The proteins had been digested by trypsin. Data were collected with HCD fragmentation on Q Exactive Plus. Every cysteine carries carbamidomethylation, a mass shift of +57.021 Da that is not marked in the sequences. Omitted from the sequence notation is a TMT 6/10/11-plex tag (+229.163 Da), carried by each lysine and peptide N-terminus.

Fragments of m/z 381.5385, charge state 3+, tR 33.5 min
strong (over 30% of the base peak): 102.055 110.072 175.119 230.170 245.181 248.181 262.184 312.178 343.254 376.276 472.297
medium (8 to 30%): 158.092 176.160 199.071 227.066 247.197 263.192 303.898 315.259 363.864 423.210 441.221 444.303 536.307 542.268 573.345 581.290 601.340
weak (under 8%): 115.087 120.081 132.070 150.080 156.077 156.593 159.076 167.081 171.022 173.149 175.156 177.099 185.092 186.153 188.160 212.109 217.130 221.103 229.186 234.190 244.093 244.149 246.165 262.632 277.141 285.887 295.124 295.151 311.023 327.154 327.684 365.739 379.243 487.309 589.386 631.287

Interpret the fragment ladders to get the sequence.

Given a precursor m/z of 381.5385 and a charge of 3+, the neutral mass equals 1141.594 Da.

y series | from C-terminus | start H2O + H+ (19.018):
y1 175.119: +156.101 = R
y2 312.178: +137.059 = H
y3 441.221: +129.043 = E
y4 542.268: +101.047 = T
Last y -> MH+ (whole peptide): 600.33 = a gap, not read here

b-ion ladder, read starting at the N-terminus, from a single proton (1.007):
b1 343.254: +342.247 = L/I with the terminal +229.16
b2 472.297: +129.043 = E
b3 601.340: +129.043 = E

We match the spectrum to LEETEHR, calculated mass 1141.593 Da. The steps do not tell L from I, so the letters chosen there are not shown by the ladders.

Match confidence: 0.99
Ion assignments: whole tag (230.17), b2 (472.30), y1 (175.12), b1 (343.25), y2 (312.18), E immonium (102.06), H immonium (110.07), a1 (315.26), y3 (441.22), b3 (601.34), a3 (573.35), a2 (444.30), y4 (542.27), y1-NH3 (158.09), y3-H2O (423.21), y2^2 (156.59), y2-NH3 (295.15), y3-H2O^2 (212.11), y5-H2O^2 (327.15), y4-H2O^2 (262.63)